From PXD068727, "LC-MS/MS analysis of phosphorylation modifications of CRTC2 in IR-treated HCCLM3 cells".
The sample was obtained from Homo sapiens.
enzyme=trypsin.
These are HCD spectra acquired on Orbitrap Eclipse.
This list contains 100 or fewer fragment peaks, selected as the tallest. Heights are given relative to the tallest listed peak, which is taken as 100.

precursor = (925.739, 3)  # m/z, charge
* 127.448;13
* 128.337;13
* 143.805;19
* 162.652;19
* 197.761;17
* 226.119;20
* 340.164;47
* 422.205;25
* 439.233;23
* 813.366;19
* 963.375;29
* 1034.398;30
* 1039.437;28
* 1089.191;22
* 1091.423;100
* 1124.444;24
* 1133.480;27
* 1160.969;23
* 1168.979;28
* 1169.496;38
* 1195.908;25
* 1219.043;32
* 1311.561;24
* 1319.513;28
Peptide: NPQVASTWNEVNSHSNAQC(+119.00)VSNNR
P(correct): 35%
Precursor neutral mass: 2774.195 Da
Explained peaks:
340.164  b3
422.205  b4-NH3
439.233  b4
1039.437  y17 2+
1133.480  y19 2+